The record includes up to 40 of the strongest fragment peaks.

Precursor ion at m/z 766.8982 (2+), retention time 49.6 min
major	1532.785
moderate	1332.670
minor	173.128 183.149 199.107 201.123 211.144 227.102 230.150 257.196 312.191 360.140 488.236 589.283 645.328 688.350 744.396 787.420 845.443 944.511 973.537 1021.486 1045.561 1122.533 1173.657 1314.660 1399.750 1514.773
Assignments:
360.140: y3 +PED
488.236: y4 +K
589.283: y5 +T
688.350: y6 +V
787.420: y7 +V
1021.486: y9 +SM[Oxidation]
1122.533: y10 +T
1332.670: y12 +PL
201.123: b2 +VT
845.443: b8
944.511: b9 +V
1045.561: b10 +T
1173.657: b11 +K
1399.750: b13 +PE
1314.660: y12-H2O
173.128: a2
1532.785: parent
183.149: PL-CO internal
199.107: TP internal
211.144: PL internal
227.102: PE internal
230.150: TK internal
312.191: TPL internal
645.328: PLTSM[Oxidation]V internal
Sequence: VTPLTSM[Oxidation]VVTKPED - confident
Molecular formula: C66H113N15O24S
Monoisotopic mass: 1531.7804 Da
Share of listed intensity explained: 96%
Cleavages seen: 9 of 13
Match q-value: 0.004
Species: Homo sapiens
Measured neutral mass: 1531.782 Da

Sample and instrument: The biological source of the sample is Homo sapiens. Recorded for this sample: run type: fraction series; strain: SK-N-MC expressing HLA-A*02:01; material: cells; health: Ewing sarcoma; treatment: untreated; extract: HLA class I peptides (bb7.2 immunoprecipitation); fraction: 1. Peptides analyzed as is, no protease digest. Note that the instrument was Orbitrap Fusion.